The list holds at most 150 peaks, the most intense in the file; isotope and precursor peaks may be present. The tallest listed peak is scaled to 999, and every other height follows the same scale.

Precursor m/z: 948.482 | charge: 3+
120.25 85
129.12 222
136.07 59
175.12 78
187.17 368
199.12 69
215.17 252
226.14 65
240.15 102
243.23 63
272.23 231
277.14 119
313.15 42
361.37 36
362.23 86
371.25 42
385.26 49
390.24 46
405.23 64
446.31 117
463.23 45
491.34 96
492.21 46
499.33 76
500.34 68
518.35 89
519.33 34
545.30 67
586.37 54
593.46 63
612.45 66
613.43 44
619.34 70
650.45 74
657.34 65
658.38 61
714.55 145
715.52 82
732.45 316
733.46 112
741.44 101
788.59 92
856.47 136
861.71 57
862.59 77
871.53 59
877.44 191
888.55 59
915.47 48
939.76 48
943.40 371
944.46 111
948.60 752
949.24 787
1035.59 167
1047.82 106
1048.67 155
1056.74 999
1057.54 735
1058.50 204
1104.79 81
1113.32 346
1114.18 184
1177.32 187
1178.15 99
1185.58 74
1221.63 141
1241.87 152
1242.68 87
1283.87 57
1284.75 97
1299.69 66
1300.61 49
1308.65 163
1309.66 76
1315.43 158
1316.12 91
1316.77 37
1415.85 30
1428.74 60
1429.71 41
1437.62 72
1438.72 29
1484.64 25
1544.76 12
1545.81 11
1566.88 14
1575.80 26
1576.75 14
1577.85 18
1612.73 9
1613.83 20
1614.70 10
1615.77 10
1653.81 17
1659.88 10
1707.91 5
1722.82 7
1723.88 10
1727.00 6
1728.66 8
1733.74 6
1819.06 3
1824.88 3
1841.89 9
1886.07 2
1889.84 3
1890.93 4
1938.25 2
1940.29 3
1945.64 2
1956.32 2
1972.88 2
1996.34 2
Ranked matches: {"TLFEKLPEYFFENKNSDEINIPR": "confident, 99%"}
Monoisotopic mass: 2842.4178 Da; Bond coverage: 18 of 22; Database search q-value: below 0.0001; Organism: Homo sapiens; Residues the ladder does not order: T1-L2, P7-Y9, N15-S16
Labelled peaks: 120.25: imm F, 136.07: imm Y, 175.12: y1, 187.17: a2, 215.17: b2, 272.23: y2, 362.23: b3, 371.25: y6²⁺, 385.26: y3, 491.34: b4, 499.33: y4, 593.46: y10²⁺, 612.45: y5, 619.34: b5, 650.45: y11²⁺, 732.45: b6, 733.46: b6 iso1, 741.44: y6, 788.59: y13²⁺, 856.47: y7, 877.44: y21³⁺, 943.40: y8 or y15²⁺, 1056.74: y17²⁺, 1057.54: y9, 1058.50: y9 iso1, 1113.32: y18²⁺, 1177.32: y19²⁺, 1185.58: y10, 1241.87: y20²⁺, 1299.69: y11, 1300.61: y11 iso1, 1315.43: y21²⁺, 1415.85: b11, 1428.74: y12, 1429.71: y12 iso1, 1544.76: b12, 1545.81: b12 iso1, 1575.80: y13, 1576.75: y13 iso1, 1722.82: y14

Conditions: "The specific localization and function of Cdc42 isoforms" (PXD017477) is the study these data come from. Organism of origin: Homo sapiens. Experimental condition: strain: HEK; material: cell lysate; extract: GFP-Trap immunoprecipitation, on-bead trypsin/LysC digest; time: 2 days after transfection. Proteolysis: trypsin. Tandem mass spectra were obtained on Orbitrap Fusion by means of HCD fragmentation. Fragment tolerance: 0.5 m/z.